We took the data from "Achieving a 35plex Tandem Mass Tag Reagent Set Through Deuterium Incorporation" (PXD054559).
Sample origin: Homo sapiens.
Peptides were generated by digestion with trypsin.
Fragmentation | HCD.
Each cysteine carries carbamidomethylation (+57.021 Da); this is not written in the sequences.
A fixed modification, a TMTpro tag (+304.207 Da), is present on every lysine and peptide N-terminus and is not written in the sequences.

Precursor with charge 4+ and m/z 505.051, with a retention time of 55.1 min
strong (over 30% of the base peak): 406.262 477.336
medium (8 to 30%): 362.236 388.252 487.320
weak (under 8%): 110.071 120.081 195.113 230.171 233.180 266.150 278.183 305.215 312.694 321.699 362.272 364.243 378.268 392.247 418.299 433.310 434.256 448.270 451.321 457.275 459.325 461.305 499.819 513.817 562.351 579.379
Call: IHSITGLPPAM(ox)QK
ID confidence: 0.90
Formula: C78[13C]14H155N19[15N]4O24S | Calculated monoisotopic mass: 2016.1687 Da | Share of listed intensity explained: 16% | Cleavages seen: 7 of 12 | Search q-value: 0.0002 | Protein's organism: Homo sapiens | Measured neutral mass: 2016.175 Da
Assigned peaks: immonium H 110.071, b2++ 278.183, cleaved tag 305.215, b3-H2O++ 312.694, b3++ 321.699, b1 418.299, y1-H2O 433.310, b6-H2O++ 448.270, y1 451.321, b6++ 457.275, b7++ 513.817, y2 579.379